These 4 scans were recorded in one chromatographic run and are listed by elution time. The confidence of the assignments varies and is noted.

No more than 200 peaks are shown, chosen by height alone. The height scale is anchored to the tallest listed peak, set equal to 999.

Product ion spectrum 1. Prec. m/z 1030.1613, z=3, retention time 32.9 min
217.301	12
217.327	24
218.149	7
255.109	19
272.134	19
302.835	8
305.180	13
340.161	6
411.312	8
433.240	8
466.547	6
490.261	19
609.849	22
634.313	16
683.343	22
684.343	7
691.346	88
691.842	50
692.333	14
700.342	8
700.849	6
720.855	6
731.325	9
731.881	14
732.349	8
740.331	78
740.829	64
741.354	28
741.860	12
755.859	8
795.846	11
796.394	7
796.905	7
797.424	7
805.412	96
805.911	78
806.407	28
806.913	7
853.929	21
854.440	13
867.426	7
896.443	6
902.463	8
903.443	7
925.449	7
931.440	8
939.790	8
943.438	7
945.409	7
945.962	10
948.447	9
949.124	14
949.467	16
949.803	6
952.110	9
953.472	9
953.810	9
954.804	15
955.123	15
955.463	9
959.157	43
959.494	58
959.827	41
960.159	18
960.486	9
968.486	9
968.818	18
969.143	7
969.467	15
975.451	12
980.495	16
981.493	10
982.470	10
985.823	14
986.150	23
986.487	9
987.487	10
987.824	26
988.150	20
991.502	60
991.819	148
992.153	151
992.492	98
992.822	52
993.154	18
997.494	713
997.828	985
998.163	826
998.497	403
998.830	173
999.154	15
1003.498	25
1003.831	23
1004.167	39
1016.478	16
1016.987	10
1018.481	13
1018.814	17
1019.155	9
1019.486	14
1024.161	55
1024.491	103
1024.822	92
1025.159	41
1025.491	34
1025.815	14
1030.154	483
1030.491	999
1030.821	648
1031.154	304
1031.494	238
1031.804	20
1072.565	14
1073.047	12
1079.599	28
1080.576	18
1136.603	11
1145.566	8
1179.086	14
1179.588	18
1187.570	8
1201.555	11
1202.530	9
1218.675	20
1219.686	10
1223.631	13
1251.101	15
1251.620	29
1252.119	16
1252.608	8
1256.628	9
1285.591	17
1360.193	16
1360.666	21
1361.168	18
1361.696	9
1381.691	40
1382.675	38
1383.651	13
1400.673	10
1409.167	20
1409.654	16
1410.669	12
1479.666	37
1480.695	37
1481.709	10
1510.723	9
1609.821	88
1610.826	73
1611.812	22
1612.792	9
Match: DRPVSQPSLVGSKEEPPPSRS[Phospho]GSGSGGASAK
Posterior probability: 45%
Other contenders: DRPVSQPSLVGSKEEPPPSRSGS[Phospho]GSGGASAK (confidence 40%); DRPVSQPSLVGSKEEPPPS[Phospho]RSGSGSGGASAK (confidence 10%)
Protein's organism: Mus musculus
Matched peaks for the leading candidate: y2 218.149, b2-NH3 255.109, b2 272.134, y3 305.180, y5 433.240, y6 490.261, y8 634.313, b6 683.343, b6 iso1 684.343, y16-H3PO4²⁺ 691.346, y16-H3PO4²⁺ iso1 691.842, y16-H2O²⁺ 731.325, b14-H2O²⁺ 731.881, y16²⁺ 740.331, y16²⁺ iso1 740.829, y17-H3PO4²⁺ 755.859, y17-H2O²⁺ 795.846, b15-H2O²⁺ 796.394, b15-NH3²⁺ 796.905, b15²⁺ 805.412, b15²⁺ iso1 805.911, b15²⁺ iso2 806.407, b15²⁺ iso3 806.913, b16²⁺ 853.929, b8 867.426, b17²⁺ 902.463, y30³⁺ 991.819, y30³⁺ iso1 992.153, y30³⁺ iso2 992.492, y30³⁺ iso3 992.822, parent-H3PO4³⁺ 997.494, parent-H3PO4³⁺ iso1 997.828, parent-H3PO4³⁺ iso2 998.163, parent-H3PO4³⁺ iso3 998.497, y12-H3PO4 1003.498, parent-H2O³⁺ 1024.161, parent-H2O³⁺ iso1 1024.491, parent-H2O³⁺ iso2 1024.822, parent-H2O³⁺ iso3 1025.159, parent³⁺ 1030.154, parent³⁺ iso1 1030.491, parent³⁺ iso2 1030.821, parent³⁺ iso3 1031.154, b20²⁺ 1072.565, b10 1079.599, b11 1136.603, b23-H3PO4²⁺ 1179.086, b23-H3PO4²⁺ iso1 1179.588, y14-H3PO4 1187.570, b12 1223.631, b25-H3PO4²⁺ 1251.101, y29-H3PO4²⁺ 1360.193, y28²⁺ 1360.666, y28²⁺ iso1 1361.168, y16-H3PO4 1381.691, b28-H2O²⁺ 1383.651, y29-NH3²⁺ 1400.673, y29²⁺ 1409.167, y16 1479.666, y17-H3PO4 1510.723, b15 1609.821, b15 iso1 1610.826

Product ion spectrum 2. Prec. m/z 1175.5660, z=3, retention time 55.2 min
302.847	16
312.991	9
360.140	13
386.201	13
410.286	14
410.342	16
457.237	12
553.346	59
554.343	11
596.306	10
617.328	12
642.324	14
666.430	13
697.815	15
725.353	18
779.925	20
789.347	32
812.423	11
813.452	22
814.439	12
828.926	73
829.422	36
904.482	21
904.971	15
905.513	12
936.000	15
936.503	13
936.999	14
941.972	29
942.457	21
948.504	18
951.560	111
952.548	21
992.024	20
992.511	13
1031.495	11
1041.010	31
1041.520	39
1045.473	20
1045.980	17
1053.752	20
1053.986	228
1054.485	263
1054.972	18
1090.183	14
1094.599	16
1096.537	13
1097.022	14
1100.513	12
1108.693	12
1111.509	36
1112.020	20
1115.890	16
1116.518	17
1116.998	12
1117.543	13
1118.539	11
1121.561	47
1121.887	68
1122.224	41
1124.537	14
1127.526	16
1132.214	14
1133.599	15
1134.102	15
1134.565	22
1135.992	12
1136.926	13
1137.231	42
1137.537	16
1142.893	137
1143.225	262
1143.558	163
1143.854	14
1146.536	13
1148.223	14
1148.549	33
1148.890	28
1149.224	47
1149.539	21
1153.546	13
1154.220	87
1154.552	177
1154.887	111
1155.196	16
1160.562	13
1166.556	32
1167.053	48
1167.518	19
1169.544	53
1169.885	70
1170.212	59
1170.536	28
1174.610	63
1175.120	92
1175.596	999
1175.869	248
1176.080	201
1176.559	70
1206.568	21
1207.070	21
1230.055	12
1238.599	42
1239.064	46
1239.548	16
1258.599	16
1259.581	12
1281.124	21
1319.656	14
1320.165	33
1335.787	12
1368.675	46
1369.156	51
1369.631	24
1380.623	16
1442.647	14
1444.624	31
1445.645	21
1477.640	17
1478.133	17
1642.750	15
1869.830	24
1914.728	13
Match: KEQAGQM[Oxidation]PETAAGEPTPEPPRTSS[Phospho]PTSLPPLAR
Posterior probability: 75%
Other contenders: KEQAGQM[Oxidation]PETAAGEPTPEPPRTS[Phospho]SPTSLPPLAR (confidence 10%)
Protein's organism: Mus musculus
Matched peaks for the leading candidate: b3 386.201, b4 457.237, y5 553.346, b6 642.324, y6 666.430, b7-CH4SO 725.353, y15-H3PO4²⁺ 779.925, b7 789.347, y15²⁺ 828.926, y15²⁺ iso1 829.422, y17²⁺ 941.972, y9 951.560, y19-H3PO4²⁺ 992.024, y18²⁺ 992.511, y19²⁺ 1041.010, y19²⁺ iso1 1041.520, y20-H2O²⁺ 1096.537, y20-NH3²⁺ 1097.022, b10 1116.518, parent-H3PO4³⁺ 1142.893, parent-H3PO4³⁺ iso1 1143.225, parent-H3PO4³⁺ iso2 1143.558, b22²⁺ 1160.562, parent-H2O³⁺ 1169.544, parent-H2O³⁺ iso1 1169.885, parent-H2O³⁺ iso2 1170.212, parent-H2O³⁺ iso3 1170.536, b24-H3PO4²⁺ 1238.599, b12 1258.599, y26-H3PO4²⁺ 1319.656, y25²⁺ 1320.165, y26²⁺ 1368.675, b14 1444.624, b28-H2O²⁺ 1477.640, b28-H2O²⁺ iso1 1478.133, b16 1642.750

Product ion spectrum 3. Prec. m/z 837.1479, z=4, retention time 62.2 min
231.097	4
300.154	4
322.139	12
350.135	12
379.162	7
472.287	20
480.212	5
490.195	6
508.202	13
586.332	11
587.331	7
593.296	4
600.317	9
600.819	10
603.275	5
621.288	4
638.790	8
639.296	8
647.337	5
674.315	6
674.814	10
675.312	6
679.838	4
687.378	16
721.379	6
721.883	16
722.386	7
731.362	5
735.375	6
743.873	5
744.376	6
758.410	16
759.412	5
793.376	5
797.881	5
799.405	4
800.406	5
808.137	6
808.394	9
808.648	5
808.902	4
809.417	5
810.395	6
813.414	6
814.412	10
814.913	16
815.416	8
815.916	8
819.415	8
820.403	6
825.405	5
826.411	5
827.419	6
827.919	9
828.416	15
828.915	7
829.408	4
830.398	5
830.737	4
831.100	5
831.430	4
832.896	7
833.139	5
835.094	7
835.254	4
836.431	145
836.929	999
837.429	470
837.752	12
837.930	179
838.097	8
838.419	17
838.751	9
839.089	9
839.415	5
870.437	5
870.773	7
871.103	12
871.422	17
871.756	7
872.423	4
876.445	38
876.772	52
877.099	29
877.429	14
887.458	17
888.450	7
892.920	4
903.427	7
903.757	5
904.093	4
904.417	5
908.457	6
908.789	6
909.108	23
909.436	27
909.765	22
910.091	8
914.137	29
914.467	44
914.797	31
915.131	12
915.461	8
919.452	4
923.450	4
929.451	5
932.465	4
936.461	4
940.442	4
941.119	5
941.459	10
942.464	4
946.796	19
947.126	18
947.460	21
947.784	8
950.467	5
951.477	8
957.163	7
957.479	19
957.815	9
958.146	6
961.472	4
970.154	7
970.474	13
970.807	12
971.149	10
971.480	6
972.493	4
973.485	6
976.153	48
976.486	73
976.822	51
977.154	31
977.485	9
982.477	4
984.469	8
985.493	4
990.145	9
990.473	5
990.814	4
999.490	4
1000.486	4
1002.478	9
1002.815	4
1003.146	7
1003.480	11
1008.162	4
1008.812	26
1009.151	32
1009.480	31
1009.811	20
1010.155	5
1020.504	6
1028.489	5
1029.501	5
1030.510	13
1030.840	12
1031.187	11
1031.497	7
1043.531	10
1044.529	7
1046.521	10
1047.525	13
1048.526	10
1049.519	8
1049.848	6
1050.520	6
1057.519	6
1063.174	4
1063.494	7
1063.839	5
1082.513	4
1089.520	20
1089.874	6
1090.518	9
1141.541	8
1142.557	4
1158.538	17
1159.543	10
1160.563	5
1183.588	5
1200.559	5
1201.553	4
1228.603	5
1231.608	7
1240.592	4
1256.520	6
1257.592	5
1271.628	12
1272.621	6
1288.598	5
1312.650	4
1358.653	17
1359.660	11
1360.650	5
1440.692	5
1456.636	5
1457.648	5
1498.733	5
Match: TGYGEINGNAGEREISLKSLS[Phospho]SDEATNPISR
Posterior probability: 95%
Calculated mass: 3344.5522 Da
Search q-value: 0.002
Protein's organism: Mus musculus
Order taken from the database: T1-G2, N7-I15, S16-K18, S19-L20, P28-R31
Matched peaks: int. GEI 300.154, b3 322.139, int. YGE 350.135, b4 379.162, y4 472.287, a5 480.212, b5-H2O 490.195, b5 508.202, y5 586.332, y5 iso1 587.331, a6 593.296, b6-H2O 603.275, b6 621.288, y13-H3PO4²⁺ 679.838, y6 687.378, y14-H3PO4²⁺ 743.873, y14-H3PO4²⁺ iso1 744.376, y7 758.410, y7 iso1 759.412, y15-H3PO4²⁺ 800.406, parent-NH3⁴⁺ 832.896, parent-NH3⁴⁺ iso1 833.139, y8-NH3 870.437, y8 887.458, y16²⁺ 892.920, y25³⁺ 909.108, y25³⁺ iso1 909.436, y25³⁺ iso2 909.765, y25³⁺ iso3 910.091, b18-H2O²⁺ 936.461, y26³⁺ 946.796, y26³⁺ iso1 947.126, y26³⁺ iso2 947.460, y9-H2O 984.469, y9 1002.478, y28³⁺ 1008.812, y28³⁺ iso1 1009.151, y28³⁺ iso2 1009.480, y28³⁺ iso3 1009.811, y29³⁺ 1063.174, y10 1089.520, y10 iso1 1090.518, y11-H3PO4 1158.538, y11-H3PO4 iso1 1159.543, y23-H3PO4²⁺ 1228.603, y11 1256.520, y12-H3PO4 1271.628, y12-H3PO4 iso1 1272.621, y13-H3PO4 1358.653, y13-H3PO4 iso1 1359.660, y13 1456.636, y13 iso1 1457.648

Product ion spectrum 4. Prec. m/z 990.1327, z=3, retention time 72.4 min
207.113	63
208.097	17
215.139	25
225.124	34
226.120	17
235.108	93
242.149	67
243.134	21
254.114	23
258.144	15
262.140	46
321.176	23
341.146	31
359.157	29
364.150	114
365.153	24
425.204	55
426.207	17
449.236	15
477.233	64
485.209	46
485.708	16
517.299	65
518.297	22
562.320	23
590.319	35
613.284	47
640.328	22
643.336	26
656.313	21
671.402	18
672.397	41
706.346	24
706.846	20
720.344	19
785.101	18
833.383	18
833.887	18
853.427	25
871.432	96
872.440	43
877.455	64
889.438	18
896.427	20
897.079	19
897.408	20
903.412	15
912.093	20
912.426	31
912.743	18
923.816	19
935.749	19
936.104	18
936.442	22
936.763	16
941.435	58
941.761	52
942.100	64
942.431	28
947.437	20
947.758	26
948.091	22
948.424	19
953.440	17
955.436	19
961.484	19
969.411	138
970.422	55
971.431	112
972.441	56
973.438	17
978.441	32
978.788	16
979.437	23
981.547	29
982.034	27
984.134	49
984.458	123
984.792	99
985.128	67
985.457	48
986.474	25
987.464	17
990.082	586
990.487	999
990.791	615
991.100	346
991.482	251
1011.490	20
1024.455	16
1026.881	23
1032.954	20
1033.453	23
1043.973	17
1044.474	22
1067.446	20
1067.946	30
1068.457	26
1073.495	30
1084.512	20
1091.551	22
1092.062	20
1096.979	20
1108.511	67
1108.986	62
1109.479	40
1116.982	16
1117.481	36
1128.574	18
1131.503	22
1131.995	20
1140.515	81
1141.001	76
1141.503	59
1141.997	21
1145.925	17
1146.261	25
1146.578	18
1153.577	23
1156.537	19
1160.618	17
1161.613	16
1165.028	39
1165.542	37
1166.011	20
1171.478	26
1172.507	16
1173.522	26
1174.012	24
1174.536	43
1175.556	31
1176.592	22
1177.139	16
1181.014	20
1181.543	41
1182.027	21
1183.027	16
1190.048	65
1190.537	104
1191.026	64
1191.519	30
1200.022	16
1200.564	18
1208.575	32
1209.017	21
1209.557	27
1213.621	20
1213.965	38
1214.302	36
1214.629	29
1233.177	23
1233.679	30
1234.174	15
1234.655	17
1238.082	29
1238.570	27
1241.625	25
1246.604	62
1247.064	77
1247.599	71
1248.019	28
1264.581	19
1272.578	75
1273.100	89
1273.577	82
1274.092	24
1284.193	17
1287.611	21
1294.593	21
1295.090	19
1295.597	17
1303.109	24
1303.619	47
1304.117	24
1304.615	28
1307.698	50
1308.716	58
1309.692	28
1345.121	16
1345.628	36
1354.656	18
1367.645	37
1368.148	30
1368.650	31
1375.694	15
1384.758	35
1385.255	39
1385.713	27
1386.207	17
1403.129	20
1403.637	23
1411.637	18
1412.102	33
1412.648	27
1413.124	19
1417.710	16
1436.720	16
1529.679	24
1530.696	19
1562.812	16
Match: YAELLVSQGVVNQPEYEEEISKYDK with a potassium ion in place of a proton (+37.956 Da) (unlocalised)
Posterior probability: 90%
Protein's organism: Mus musculus
Matched peaks: a2 207.113, b2 235.108, y2 262.140, b3 364.150, b3 iso1 365.153, y3 425.204, y3 iso1 426.207, a4 449.236, b4 477.233, a5 562.320, b5 590.319, y5 640.328, b9 961.484, parent-H2O³⁺ 984.134, parent-NH3³⁺ 984.458, parent-NH3³⁺ iso1 984.792, parent-NH3³⁺ iso2 985.128, parent-NH3³⁺ iso3 985.457, y8 1011.490, y17-NH3²⁺ 1024.455, y17²⁺ 1032.954, y17²⁺ iso1 1033.453, y18²⁺ 1096.979, y19-H2O²⁺ 1131.503, y19²⁺ 1140.515, y20-H2O²⁺ 1181.014, y20-NH3²⁺ 1181.543, y20²⁺ 1190.048, y21-NH3²⁺ 1238.082, y21²⁺ 1246.604, b22²⁺ 1272.578, y22-NH3²⁺ 1294.593, y22-NH3²⁺ iso1 1295.090, y22-NH3²⁺ iso2 1295.597, y22²⁺ 1303.109, y10 1303.619, y10 iso1 1304.615, b23-H2O²⁺ 1345.121, b23-NH3²⁺ 1345.628, y23²⁺ 1367.645, y23²⁺ iso1 1368.148, y23²⁺ iso2 1368.650, b24-NH3²⁺ 1403.129, b24-NH3²⁺ iso1 1403.637, b24²⁺ 1411.637

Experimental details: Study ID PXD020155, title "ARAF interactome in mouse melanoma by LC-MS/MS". The biological source of the sample is Mus musculus. Sample details: strain: NRAS-mutated mouse melanoma cells; material: cultured melanoma cells; medium: HAM F-12 with 10% fetal bovine serum; extract: anti-ARAF immunoprecipitation, on-bead tryptic digest. The protein sample was treated with trypsin for digestion. Which instrument and fragmentation? Q Exactive HF-X and HCD.